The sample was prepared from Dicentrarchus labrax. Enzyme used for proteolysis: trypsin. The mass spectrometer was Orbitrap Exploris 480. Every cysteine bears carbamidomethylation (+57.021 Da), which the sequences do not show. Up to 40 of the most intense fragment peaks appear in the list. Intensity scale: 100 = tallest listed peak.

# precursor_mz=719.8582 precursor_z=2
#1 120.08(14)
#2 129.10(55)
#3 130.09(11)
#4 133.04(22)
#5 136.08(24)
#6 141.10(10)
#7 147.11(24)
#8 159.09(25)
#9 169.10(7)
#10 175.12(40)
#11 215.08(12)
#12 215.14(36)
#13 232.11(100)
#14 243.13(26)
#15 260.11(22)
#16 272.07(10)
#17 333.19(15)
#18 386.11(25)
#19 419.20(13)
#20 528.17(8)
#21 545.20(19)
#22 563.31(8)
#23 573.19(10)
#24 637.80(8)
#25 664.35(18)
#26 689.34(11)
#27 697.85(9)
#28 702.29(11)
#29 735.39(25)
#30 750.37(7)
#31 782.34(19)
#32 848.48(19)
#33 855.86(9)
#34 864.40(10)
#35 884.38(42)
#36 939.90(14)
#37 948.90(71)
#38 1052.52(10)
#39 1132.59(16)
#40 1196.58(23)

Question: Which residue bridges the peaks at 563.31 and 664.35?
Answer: That is a gap of 101.04, so it matches threonine (T) (residue mass 101.05).

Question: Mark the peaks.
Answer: 129.10 = y1-H2O+, 215.14 = a2+, 243.13 = b2+, 735.39 = y7+, 147.11 = y1+, 1196.58 = y12+, 848.48 = y8+, 664.35 = y6+, 1132.59 = y12-CH4SO+, 130.09 = y1-NH3+, 1052.52 = y10+, 563.31 = y5+

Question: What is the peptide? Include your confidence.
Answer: IEGSGM[Oxidation]LATTDSIK
Confidence: 0.99